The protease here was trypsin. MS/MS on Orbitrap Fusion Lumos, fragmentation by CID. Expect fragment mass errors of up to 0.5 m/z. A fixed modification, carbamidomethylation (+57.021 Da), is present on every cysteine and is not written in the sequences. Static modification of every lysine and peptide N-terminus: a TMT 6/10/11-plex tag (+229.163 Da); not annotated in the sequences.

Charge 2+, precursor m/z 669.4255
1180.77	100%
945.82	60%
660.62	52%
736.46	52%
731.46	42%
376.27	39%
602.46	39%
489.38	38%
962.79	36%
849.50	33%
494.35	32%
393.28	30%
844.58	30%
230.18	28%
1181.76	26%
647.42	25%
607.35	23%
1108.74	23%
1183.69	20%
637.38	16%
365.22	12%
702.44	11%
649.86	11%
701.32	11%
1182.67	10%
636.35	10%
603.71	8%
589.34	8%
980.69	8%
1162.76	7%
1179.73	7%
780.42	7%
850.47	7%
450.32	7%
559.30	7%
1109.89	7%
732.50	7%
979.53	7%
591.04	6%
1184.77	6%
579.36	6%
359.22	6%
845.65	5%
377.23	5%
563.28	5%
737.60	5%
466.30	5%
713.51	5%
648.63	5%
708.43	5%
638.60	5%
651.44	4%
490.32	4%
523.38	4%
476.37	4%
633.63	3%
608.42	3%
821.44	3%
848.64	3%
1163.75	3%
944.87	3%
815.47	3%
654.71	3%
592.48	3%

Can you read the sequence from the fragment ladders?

The precursor at m/z 669.4255, charge 2+, has a neutral mass of 1336.836 Da.

y-ion series, C-terminus onward, starting at 19.018 (water plus a proton):
y1 376.27: +357.25 = K(+229.16)
y2 489.38: +113.11 = L/I
y3 602.46: +113.08 = L/I
y4 731.46: +129.00 = E
y5 844.58: +113.12 = L/I
y6 945.82: +101.24 = T
Intact peptide (MH+) less the final y ion: 392.02 = Y with the terminal +229.16

b ions: N-terminus first, starting mass one proton (1.007):
b1 393.28: +392.27 = Y with the terminal +229.16
b2 494.35: +101.07 = T
b3 607.35: +113.00 = L/I
b4 736.46: +129.11 = E
b5 849.50: +113.04 = L/I
MH+ - H2O - last b ion: 470.33 = a gap, perhaps K(+229.16) + L/I

Spectrum assigned to YTIEILK (calc. 1336.837 Da). These steps cannot tell L from I.

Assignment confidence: very strong
Marked peaks:
mz,ion
376.27,y1
489.38,y2
602.46,y3
731.46,y4
844.58,y5
945.82,y6
393.28,b1
494.35,b2
607.35,b3
736.46,b4
849.50,b5
359.22,y1-NH3
713.51,y4-H2O
476.37,b2-H2O
589.34,b3-H2O
365.22,a1
466.30,a2
579.36,a3
708.43,a4
660.62,precursor-H2O²⁺
377.23,y1 M+1
490.32,y2 M+1
608.42,b3 M+1
732.50,y4 M+1
737.60,b4 M+1
845.65,y5 M+1
850.47,b5 M+1